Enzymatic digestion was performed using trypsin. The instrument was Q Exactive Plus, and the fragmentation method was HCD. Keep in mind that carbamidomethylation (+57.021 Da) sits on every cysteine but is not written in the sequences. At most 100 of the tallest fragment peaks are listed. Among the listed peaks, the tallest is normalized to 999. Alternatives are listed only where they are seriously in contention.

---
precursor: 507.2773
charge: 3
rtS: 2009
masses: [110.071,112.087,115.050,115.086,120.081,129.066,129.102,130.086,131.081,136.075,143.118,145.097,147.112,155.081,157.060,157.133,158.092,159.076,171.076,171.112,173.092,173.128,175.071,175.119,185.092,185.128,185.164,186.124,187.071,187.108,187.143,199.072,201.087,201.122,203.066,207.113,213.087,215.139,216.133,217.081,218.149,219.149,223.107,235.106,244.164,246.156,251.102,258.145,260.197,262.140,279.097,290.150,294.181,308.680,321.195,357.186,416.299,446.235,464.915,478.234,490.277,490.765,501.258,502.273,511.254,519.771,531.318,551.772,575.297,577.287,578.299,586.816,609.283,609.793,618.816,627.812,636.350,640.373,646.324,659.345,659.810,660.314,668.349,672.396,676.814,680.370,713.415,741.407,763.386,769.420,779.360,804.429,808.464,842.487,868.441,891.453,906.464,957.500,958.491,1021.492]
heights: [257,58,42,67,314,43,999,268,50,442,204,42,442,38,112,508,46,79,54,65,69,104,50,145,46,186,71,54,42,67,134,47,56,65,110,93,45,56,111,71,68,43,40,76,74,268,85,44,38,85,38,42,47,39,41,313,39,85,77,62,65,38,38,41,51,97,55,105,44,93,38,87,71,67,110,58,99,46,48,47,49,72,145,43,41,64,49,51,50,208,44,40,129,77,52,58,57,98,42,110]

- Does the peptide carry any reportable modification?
  Affirmative: oxidation on M8.

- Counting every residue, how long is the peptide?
  Length: 13 residues.

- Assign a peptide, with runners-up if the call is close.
  1. AIVSKDEM[Oxidation]VDRIK 0.99

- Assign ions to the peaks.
  immonium R-NH3 112.087, y1-H2O 129.102, y1-NH3 130.086, y1 147.112, a2 157.133, b2 185.128, y2 260.197, y3 416.299, y8++ 511.254, y4 531.318, y9++ 575.297, y10-CH4SO++ 586.816, y10++ 618.816, y11-CH4SO++ 636.350, y11-H2O++ 659.345, y11++ 668.349, y7 906.464, y8-CH4SO 957.500, y8 1021.492

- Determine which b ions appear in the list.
  b2.